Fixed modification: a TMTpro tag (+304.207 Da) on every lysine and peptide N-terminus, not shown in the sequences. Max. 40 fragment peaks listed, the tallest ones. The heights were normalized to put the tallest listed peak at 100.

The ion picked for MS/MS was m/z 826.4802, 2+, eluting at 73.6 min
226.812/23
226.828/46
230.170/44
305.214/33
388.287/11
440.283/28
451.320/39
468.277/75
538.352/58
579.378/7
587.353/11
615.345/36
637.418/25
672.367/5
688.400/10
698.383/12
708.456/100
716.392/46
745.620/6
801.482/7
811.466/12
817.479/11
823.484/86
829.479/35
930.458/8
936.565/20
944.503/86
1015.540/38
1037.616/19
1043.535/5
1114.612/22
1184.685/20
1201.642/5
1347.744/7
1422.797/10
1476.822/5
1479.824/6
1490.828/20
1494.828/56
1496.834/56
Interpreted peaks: y1 +K 451.320, y2 +S 538.352, y3 +V 637.418, y4 +A 708.456, y5 +N[Deamidated] 823.484, y6 +L 936.565, y7 +T 1037.616, y8 +F 1184.685, b1 +Y 468.277, b2 +F 615.345, b3 +T 716.392, b4 +L 829.479, b5 +N[Deamidated] 944.503, b6 +A 1015.540, b7 +V 1114.612, b8 +S 1201.642, b3-H2O 698.383, b4-H2O 811.466, a1 440.283, a2 587.353, a3 688.400, a4 801.482, precursor-H2O^2 817.479, tag ion 305.214
Top hit: YFTLN[Deamidated]AVSK, 99%
Modifications: deamidation on N5
Formula: C65[13C]14H124N12[15N]4O21
Calculated monoisotopic mass: 1650.9478 Da
Precursor mass error: -1.2 ppm
Cleavages seen: 8 of 8
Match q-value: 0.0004
Measured neutral mass: 1650.946 Da
Order not fixed by the main ion series: none

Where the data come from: Proteins were cut into peptides with trypsin. Run on Orbitrap Fusion Lumos.